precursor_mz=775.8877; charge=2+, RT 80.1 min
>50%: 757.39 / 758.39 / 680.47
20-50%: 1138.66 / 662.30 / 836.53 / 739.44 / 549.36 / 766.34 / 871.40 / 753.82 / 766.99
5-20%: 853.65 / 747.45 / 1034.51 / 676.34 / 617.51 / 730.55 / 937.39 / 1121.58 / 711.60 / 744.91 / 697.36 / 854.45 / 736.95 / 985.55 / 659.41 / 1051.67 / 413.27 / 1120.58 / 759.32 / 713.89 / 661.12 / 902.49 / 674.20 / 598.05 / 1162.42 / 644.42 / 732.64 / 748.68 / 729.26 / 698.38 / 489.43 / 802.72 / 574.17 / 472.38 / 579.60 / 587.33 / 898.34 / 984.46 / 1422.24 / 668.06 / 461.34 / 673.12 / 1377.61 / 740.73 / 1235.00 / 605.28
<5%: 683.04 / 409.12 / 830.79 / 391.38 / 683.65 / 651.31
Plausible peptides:
- GELLSNTGVMC[Carbamidomethyl]LTR (99%)
Modified residues: carbamidomethylation on C11 | Error: +1.0 ppm | Matched intensity: 43% | Cleavages seen: 9 of 13
Fragment ions: b4 at 413.27 | a5 at 472.38 | y4 at 549.36 | y11-H2O++ at 617.51 | y5-H2O at 662.30 | y5 at 680.47 | y12++ at 683.04 | b7-H2O at 697.36 | y13++ at 747.45 | precursor-H2O++ at 766.99 | y7 at 836.53 | b9-H2O at 853.65 | b9 at 871.40 | y8 at 937.39 | b10-H2O at 984.46 | b10-NH3 at 985.55 | y9-NH3 at 1034.51 | y9 at 1051.67 | y10-H2O at 1120.58 | y10-NH3 at 1121.58 | y10 at 1138.66 | b11 at 1162.42

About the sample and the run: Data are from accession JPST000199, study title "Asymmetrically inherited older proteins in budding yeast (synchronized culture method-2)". The sample is from Saccharomyces cerevisiae. The study seeks yeast proteins whose older copies are preferentially retained by mother cells at division, which may contribute to replicative aging. Virgin G1 cells were grown through one synchronized cycle while newly synthesized proteins were labelled with stable-isotope amino acids; mother and daughter cells were then separated and their proteomes analysed in three datasets, each fractionated. Sample details: run type: fraction series; material: mother cells; time: one synchronized cell cycle from virgin G1 cells; fraction: 12. Proteins were proteolysed with trypsin. Note that the instrument was LTQ Orbitrap. Low-resolution MS/MS; allow 0.5 m/z on fragment masses.